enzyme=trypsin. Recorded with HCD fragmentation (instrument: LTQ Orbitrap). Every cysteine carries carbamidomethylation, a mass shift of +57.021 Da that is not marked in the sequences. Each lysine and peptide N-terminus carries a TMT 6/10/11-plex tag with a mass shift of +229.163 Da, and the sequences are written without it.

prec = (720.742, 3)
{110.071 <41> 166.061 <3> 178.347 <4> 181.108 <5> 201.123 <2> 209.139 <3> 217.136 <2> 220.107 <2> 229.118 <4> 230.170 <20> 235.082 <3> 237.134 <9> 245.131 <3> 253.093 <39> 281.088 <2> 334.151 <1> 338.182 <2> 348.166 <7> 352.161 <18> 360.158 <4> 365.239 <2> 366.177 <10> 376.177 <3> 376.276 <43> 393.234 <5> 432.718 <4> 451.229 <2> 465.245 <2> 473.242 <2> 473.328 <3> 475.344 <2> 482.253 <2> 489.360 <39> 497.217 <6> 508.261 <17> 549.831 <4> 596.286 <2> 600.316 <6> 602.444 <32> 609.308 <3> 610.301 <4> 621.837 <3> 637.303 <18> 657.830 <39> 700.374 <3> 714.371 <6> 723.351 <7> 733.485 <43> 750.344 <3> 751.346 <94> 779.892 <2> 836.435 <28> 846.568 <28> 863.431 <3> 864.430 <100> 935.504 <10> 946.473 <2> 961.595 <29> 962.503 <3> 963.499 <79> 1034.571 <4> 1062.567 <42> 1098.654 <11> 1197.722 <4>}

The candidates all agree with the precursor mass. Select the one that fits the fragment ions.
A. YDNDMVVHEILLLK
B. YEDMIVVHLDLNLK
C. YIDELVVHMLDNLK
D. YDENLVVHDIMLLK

Choice D (YDENLVVHDIMLLK).

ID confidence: 99%
Peak identities: 376.276 (y1) | 489.360 (y2) | 602.444 (y3) | 733.485 (y4) | 846.568 (y5) | 961.595 (y6) | 1098.654 (y7) | 549.831 (y7^2+) | 1197.722 (y8) | 393.234 (b1) | 508.261 (b2) | 637.303 (b3) | 751.346 (b4) | 864.430 (b5) | 963.499 (b6) | 1062.567 (b7) | 600.316 (b8^2+) | 657.830 (b9^2+) | 714.371 (b10^2+) | 779.892 (b11^2+) | 836.435 (b12^2+) | 946.473 (b6-NH3) | 365.239 (a1) | 609.308 (a3) | 723.351 (a4) | 935.504 (a6) | 1034.571 (a7) | 201.123 (int(DI-CO)) | 209.139 (int(VH-CO)) | 217.136 (int(IM-CO)) | 229.118 (int(DI)) | 237.134 (int(VH)) | 245.131 (int(IM)) | 253.093 (int(HD)) | 352.161 (int(VHD)) | 360.158 (int(DIM)) | 366.177 (int(HDI)) | 451.229 (int(VVHD)) | 465.245 (int(VHDI)) | 473.242 (int(DIML)) | 497.217 (int(HDIM)) | 110.071 (imm H) | 230.170 (whole tag)